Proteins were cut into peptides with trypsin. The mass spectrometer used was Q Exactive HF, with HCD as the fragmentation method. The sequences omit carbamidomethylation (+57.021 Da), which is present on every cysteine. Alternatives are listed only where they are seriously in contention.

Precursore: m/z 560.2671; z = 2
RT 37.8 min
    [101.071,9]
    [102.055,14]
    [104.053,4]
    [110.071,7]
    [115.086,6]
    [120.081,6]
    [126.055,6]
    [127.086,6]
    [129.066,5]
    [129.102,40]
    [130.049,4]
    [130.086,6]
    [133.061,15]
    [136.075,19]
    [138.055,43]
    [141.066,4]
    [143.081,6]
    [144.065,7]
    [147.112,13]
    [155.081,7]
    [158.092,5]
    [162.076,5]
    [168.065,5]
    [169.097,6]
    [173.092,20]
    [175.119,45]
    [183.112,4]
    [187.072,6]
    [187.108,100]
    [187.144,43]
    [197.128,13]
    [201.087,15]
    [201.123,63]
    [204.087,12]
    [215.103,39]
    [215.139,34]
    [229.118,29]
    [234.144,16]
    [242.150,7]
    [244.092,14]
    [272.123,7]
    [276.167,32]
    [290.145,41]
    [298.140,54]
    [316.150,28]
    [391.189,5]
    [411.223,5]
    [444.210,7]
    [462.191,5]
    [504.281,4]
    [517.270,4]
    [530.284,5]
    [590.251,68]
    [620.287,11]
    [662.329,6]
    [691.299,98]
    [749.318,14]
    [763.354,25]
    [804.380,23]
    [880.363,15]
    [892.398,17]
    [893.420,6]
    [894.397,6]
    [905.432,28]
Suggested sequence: DVTLTGAGDDR
Certainty: 99%
Competing matches: n/a
Mods: none
Mass error: -0.7 ppm
Matched intensity: 60%
Peak labels: 175.119 -> y1 | 290.145 -> y2 | 462.191 -> y4 | 590.251 -> y6 | 691.299 -> y7 | 804.380 -> y8 | 905.432 -> y9 | 215.103 -> b2 | 316.150 -> b3 | 530.284 -> b5 | 158.092 -> y1-NH3 | 444.210 -> y9-H2O++ | 298.140 -> b3-H2O | 411.223 -> b4-H2O | 187.108 -> a2 | 101.071 -> int GA-CO | 129.066 -> int GA | 183.112 -> int VT-H2O | 187.144 -> int TL-CO | 197.128 -> int TL-H2O | 201.123 -> int VT | 215.139 -> int TL | 244.092 -> int AGD